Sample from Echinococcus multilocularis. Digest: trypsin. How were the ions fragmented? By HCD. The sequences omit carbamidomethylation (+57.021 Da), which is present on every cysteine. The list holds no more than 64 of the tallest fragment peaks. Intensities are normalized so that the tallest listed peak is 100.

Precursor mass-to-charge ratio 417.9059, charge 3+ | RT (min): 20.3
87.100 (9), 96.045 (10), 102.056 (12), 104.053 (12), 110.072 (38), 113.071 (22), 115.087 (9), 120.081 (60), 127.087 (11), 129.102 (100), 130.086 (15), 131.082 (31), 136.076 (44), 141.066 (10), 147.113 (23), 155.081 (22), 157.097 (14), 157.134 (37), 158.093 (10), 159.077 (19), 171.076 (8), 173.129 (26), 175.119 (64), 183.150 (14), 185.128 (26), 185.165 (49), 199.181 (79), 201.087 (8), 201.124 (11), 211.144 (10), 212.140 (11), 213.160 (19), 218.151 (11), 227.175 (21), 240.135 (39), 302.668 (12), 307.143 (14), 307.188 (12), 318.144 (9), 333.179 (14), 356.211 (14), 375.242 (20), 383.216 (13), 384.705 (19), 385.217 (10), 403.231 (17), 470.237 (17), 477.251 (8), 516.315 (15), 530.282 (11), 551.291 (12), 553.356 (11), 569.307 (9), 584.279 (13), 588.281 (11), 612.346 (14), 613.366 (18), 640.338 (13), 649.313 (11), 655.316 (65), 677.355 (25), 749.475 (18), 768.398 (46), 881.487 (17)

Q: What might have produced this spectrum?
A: GTVIIIANHGEK
Assignment confidence: 99%
Competing matches: none in contention

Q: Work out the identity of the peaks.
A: y1 at 147.113 | y3 at 333.179 | y4 at 470.237 | y5 at 584.279 | y6 at 655.316 | y7 at 768.398 | y7²⁺ at 384.705 | y8 at 881.487 | b2 at 159.077 | y1-H2O at 129.102 | y1-NH3 at 130.086 | b2-H2O at 141.066 | b3-H2O at 240.135 | a2 at 131.082 | immonium E at 102.056 | immonium H at 110.072

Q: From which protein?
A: UTP--glucose-1-phosphate uridylyltransferase (EmuJ_000843500, A0A068Y7S5), residues 473 to 484.